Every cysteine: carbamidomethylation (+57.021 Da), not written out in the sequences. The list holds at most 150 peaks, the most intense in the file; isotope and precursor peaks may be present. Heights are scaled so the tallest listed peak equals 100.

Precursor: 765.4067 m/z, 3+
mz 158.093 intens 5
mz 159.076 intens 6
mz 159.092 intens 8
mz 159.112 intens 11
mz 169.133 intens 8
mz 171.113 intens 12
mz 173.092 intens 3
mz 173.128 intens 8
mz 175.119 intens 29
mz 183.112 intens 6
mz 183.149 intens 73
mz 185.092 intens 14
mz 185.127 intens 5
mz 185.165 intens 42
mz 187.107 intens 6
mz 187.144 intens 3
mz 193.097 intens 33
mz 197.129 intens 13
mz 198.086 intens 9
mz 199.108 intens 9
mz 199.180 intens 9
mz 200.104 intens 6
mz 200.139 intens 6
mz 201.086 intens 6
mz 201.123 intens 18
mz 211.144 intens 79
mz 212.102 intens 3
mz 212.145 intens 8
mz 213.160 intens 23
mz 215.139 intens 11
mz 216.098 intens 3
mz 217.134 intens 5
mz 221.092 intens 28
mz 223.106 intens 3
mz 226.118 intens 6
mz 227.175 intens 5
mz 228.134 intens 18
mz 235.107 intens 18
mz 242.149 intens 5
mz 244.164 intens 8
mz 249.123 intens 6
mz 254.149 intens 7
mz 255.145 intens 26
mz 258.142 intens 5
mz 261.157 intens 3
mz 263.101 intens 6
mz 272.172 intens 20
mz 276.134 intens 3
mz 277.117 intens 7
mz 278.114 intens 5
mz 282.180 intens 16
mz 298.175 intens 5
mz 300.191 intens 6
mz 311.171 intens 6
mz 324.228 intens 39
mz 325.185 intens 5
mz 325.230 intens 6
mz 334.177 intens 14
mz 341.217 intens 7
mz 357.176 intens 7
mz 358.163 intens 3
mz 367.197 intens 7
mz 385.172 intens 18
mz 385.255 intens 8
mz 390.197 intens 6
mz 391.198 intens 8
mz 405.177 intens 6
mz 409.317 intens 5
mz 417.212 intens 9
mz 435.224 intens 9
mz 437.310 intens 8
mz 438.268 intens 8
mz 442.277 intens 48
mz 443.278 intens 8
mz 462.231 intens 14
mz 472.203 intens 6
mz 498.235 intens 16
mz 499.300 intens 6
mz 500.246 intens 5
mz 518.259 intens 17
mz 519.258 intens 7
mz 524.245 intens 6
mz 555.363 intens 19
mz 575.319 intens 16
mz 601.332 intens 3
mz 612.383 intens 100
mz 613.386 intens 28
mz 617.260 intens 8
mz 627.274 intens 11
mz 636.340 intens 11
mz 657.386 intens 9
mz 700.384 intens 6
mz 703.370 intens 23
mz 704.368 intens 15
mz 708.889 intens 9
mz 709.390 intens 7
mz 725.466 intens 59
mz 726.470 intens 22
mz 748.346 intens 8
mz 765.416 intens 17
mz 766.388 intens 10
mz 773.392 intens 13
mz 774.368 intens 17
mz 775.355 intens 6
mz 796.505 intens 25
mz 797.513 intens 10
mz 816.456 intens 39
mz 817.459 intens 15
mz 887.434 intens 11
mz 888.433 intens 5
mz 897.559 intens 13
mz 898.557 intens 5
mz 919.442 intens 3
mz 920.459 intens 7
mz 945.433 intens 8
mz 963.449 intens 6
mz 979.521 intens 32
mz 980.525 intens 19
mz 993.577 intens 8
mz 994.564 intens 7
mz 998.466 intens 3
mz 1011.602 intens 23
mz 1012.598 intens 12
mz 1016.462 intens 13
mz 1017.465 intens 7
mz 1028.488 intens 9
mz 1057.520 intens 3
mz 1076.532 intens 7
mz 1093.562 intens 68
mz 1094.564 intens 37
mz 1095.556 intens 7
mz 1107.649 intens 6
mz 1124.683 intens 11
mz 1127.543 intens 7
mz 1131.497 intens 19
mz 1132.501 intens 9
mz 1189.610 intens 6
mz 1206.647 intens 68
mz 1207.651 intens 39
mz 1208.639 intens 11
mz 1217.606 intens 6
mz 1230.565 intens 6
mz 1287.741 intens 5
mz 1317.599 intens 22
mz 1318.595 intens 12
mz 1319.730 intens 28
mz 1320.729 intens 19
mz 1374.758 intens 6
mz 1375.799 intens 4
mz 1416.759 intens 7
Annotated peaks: 175.119 (y1 +R), 272.172 (y2 +P), 385.255 (y3 +L), 442.277 (y4 +G), 555.363 (y5 +I), 612.383 (y6 +G), 725.466 (y7 +I), 796.505 (y8 +A), 897.559 (y9 +T), 1011.602 (y10 +N), 1124.683 (y11 +L), 1287.741 (y12 +Y), 221.092 (b2 +GY), 334.177 (b3 +L), 435.224 (b4 +T), 158.093 (y1-NH3), 255.145 (y2-NH3), 993.577 (y10-H2O), 994.564 (y10-NH3), 1107.649 (y11-NH3), 417.212 (b4-H2O), 518.259 (b5-H2O), 193.097 (a2), 228.134 (internal GIG), 242.149 (internal AIG), 341.217 (internal IGIG), 357.176 (internal TPTG), 385.172 (internal PTGE), 391.198 (internal YLN), 472.203 (internal PTGES), 443.278 (y4 isotope), 519.258 (b5-H2O isotope), 613.386 (y6 isotope), 726.470 (y7 isotope), 797.513 (y8 isotope), 898.557 (y9 isotope), 1012.598 (y10 isotope)
Sequence: GYLTTPTGESYLNTAIGIGLPR
Confidence in the match: 0.99
Elemental formula: C103H164N26O33
Mass error: +1.2 ppm
Explained intensity: 32%
Bond coverage: 15 of 21
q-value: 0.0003
Observed mass: 2293.198 Da

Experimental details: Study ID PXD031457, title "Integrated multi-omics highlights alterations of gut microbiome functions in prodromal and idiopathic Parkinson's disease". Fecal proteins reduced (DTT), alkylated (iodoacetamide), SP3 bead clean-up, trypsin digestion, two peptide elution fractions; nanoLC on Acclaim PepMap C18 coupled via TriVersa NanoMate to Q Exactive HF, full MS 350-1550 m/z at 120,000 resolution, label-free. Conditions of this sample: organism: human gut metagenome; material: feces. Proteins were cut into peptides with trypsin. The mass spectrometer was Q Exactive HF.